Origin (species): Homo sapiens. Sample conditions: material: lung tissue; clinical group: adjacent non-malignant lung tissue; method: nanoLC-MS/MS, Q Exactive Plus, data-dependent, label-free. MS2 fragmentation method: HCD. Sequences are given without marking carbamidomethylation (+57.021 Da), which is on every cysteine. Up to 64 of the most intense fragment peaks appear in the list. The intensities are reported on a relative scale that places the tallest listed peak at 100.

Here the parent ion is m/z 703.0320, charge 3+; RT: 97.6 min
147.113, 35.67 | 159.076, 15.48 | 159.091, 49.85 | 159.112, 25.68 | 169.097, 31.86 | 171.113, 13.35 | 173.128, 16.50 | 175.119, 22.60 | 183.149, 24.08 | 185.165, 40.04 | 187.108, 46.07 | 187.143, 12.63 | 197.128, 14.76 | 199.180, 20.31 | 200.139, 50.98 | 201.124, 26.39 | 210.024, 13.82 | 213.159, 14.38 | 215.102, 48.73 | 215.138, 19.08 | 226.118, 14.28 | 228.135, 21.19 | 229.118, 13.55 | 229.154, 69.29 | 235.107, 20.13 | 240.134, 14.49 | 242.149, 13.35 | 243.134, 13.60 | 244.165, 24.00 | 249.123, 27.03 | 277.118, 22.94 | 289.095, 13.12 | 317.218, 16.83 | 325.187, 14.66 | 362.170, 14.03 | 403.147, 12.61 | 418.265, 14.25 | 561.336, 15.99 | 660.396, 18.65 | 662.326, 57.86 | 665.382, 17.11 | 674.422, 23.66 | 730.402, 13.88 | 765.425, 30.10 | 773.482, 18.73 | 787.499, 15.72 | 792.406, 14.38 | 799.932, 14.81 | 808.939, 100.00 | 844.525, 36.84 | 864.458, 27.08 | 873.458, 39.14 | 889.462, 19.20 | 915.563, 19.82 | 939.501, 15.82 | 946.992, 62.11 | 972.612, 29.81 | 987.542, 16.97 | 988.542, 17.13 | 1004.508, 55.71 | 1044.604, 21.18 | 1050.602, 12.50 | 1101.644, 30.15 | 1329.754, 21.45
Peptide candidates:
1. VDFESAEDLEKALELTGLK | 99%
Formula: C93H151N21O34 | Monoisotopic mass: 2106.0732 Da | Mass error: +0.4 ppm | Explained intensity: 57% | From protein: Nucleolin (NCL, P19338) | Protein positions: 352-370 | Residues the ladder does not order: A6-E7, D8-L9, E14-L15, G17-L18
Fragment matches:
- 147.113: y1
- 159.076: internal-SA
- 159.112: y3^2+
- 171.113: internal-GL
- 187.108: a2
- 187.143: internal-LT-28
- 197.128: internal-LT-18
- 200.139: internal-KA
- 201.124: y4-17^2+
- 215.102: b2
- 215.138: internal-LT
- 229.118: internal-DL
- 243.134: internal-LE
- 249.123: internal-FE-28
- 277.118: internal-FE
- 317.218: y3
- 362.170: b3
- 403.147: internal-SAED
- 418.265: y4
- 660.396: y6
- 665.382: y12^2+
- 765.425: y14^2+
- 773.482: y7
- 799.932: y15-18^2+
- 808.939: y15^2+
- 844.525: y8
- 864.458: y16-18^2+
- 873.458: y16^2+
- 946.992: y17^2+
- 972.612: y9
- 1004.508: y18^2+
- 1101.644: y10
- 1329.754: y12